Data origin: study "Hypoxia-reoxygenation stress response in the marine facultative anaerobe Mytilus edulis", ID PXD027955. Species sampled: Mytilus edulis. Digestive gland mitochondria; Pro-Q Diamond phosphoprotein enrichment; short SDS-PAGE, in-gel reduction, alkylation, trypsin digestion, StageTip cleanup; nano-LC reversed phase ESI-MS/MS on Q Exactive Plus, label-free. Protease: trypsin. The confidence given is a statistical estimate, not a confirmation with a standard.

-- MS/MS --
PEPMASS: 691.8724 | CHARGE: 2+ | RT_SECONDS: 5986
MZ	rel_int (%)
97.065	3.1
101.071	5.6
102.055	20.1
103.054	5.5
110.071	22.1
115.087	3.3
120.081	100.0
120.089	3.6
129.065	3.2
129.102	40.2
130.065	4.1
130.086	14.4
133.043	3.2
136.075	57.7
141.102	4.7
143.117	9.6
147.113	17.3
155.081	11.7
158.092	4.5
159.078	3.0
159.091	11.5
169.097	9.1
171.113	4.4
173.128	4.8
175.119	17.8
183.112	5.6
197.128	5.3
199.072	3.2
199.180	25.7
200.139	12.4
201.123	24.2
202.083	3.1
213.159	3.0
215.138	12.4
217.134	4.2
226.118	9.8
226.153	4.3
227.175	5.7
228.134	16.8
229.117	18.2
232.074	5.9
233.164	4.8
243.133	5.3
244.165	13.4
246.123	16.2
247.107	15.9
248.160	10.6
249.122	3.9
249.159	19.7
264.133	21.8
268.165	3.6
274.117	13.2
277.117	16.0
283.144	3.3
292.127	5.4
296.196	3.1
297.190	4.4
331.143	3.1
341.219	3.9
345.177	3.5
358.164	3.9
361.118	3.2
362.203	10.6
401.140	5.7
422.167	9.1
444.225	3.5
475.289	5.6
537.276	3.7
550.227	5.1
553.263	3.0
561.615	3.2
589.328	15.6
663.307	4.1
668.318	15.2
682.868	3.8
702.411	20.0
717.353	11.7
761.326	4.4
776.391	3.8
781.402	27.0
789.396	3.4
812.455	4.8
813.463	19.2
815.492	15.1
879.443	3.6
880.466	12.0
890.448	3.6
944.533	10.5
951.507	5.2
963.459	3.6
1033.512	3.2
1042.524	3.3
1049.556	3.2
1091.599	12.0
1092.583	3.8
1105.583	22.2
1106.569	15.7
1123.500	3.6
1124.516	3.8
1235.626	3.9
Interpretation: QYFEIININTK 99%
PTMs: none | Chemical formula: C64H99N15O19 | Explained intensity: 42% | Cleavages seen: 9 of 10 | From protein: Uncharacterized protein (MEDL_6485, A0A8S3Q6Z5) | Residues: 238-248 | Organism: Mytilus edulis
Assignments: y1+ 147.113, y2+ 248.160, y3+ 362.203, y4+ 475.289, y5+ 589.328, y6+ 702.411, y7+ 815.492, y8+ 944.533, y9+ 1091.599, b2+ 292.127, y1-H2O+ 129.102, y1-NH3+ 130.086, y3-NH3+ 345.177, b2-H2O+ 274.117, b3-NH3+ 422.167, b4-H2O+ 550.227, b5-H2O+ 663.307, b6-H2O+ 776.391, b7-H2O+ 890.448, a1+ 101.071, a2+ 264.133, precursor-H2O++ 682.868, internal IIN 341.219, internal YFEI 553.263, immonium E 102.055, immonium F 120.081, immonium Y 136.075